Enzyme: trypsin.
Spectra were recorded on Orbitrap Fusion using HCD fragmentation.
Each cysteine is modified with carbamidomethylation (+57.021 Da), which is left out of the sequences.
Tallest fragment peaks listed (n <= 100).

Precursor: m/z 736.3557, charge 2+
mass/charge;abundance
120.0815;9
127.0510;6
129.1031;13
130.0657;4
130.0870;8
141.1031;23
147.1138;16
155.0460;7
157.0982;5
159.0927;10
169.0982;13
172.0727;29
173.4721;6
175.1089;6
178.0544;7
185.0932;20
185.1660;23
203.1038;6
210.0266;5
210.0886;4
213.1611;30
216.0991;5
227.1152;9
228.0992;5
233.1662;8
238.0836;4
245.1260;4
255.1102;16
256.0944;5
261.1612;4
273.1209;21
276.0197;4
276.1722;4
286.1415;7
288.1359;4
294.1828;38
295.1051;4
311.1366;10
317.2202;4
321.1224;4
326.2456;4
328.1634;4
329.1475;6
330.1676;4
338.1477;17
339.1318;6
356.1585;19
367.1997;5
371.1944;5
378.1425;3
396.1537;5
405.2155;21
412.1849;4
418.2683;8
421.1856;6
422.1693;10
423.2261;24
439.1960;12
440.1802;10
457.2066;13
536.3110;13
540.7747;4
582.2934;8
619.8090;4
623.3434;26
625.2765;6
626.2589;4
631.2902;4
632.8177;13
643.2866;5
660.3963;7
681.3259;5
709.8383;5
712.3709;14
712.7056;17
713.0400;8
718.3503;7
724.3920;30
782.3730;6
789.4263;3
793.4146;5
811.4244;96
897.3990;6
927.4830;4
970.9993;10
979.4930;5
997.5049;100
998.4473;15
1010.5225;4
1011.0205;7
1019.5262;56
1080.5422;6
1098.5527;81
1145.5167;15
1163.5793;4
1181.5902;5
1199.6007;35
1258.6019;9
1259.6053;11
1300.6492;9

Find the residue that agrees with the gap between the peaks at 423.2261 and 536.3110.
That is a gap of 113.0849, so it matches leucine or isoleucine (L/I) (residue mass 113.0841).

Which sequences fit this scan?
GNTTTWSTSIEFK - 0.99

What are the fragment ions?
mz,ion
120.0815,immonium F
129.1031,y_1-H2O
130.0870,y_1-NH3
147.1138,y_1
155.0460,b_2-NH3
159.0927,immonium W
172.0727,b_2
175.1089,internal TT-CO
185.0932,internal TT-H2O
203.1038,internal TT
216.0991,internal NT
245.1260,a_3
255.1102,b_3-H2O
256.0944,b_3-NH3
273.1209,b_3
276.1722,y_2-H2O
288.1359,internal TW
294.1828,y_2
330.1676,internal SIE
356.1585,b_4-H2O
405.2155,y_3-H2O
423.2261,y_3
457.2066,b_5-H2O
536.3110,y_4
540.7747,y_9-H2O²⁺
623.3434,y_5
643.2866,b_6-H2O
724.3920,y_6
793.4146,y_7-H2O
811.4244,y_7
979.4930,y_8-H2O
997.5049,y_8
1080.5422,y_9-H2O
1098.5527,y_9
1181.5902,y_10-H2O
1199.6007,y_10
1300.6492,y_11

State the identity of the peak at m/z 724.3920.
Identity of m/z 724.3920: y_6 - the last 6 residues (TSIEFK), charge 1+.

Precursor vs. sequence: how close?
-1.5 ppm, based on a calculated m/z of 736.3568.

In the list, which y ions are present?
y1, y2, y3, y4, y5, y6, y7, y8, y9, y10 and y11.